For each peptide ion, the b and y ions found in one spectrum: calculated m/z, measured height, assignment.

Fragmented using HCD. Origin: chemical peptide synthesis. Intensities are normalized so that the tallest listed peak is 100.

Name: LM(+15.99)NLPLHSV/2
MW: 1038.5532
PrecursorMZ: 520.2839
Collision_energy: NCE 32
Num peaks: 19
118.086 2 y1
205.118 10 y2
228.134 3 y4²⁺
261.127 34 b2
276.661 2 y5²⁺
342.177 51 y3
375.170 49 b3
418.228 4 b7²⁺
455.261 6 y4
461.744 2 b8²⁺
463.742 5 y8²⁺
488.254 12 b4
552.314 100 y5
585.307 3 b5
665.398 18 y6
698.391 4 b6
779.441 38 y7
835.449 2 b7
926.476 11 y8

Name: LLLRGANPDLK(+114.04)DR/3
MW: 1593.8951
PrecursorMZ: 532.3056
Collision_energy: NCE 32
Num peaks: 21
175.119 15 y1
227.175 13 b2
290.146 14 y2
323.188 4 y4²⁺
369.735 4 b7²⁺
429.227 57 y6²⁺
475.775 3 b9²⁺
496.361 4 b4
532.284 57 y3
553.382 1 b5
624.419 15 b6
628.329 7 y10²⁺
645.368 63 y4
684.871 71 y11²⁺
738.462 100 b7
741.413 49 y12²⁺
760.395 32 y5
857.448 23 y6
950.542 19 b9
1063.626 2 b10
1099.549 1 y9

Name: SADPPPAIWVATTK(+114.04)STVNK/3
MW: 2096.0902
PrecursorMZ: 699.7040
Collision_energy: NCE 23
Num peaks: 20
131.081 14 y2²⁺
147.113 1 y1
159.076 19 b2
261.156 6 y2
274.103 34 b3
371.156 5 b4
532.291 1 y9²⁺
674.865 1 y11²⁺
749.383 1 b8
790.442 1 y6
815.452 11 y14²⁺
818.920 1 b15²⁺
863.978 50 y15²⁺
869.444 2 b16²⁺
891.489 2 y7
912.504 100 y16²⁺
970.018 29 y17²⁺
992.537 3 y8
1063.574 3 y9
1162.643 1 y10

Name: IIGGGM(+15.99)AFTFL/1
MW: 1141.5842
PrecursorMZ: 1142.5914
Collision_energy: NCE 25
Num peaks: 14
279.170 3 y2
380.218 2 y3
398.240 2 b5
527.286 5 y4
545.275 30 b6
616.312 68 b7
745.359 20 y6
763.381 100 b8
802.380 6 y7
859.402 5 y8
864.428 63 b9
916.423 52 y9
1011.497 63 b10
1029.507 9 y10

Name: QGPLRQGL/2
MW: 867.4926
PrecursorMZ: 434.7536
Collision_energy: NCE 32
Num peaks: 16
132.102 22 y1
186.087 10 b2
189.123 15 y2
276.666 2 b5²⁺
283.140 2 b3
317.182 3 y3
342.214 42 y6²⁺
369.206 58 b7²⁺
370.724 2 y7²⁺
396.224 2 b4
473.283 75 y4
552.325 18 b5
586.367 35 y5
683.420 100 y6
737.405 2 b7
740.441 40 y7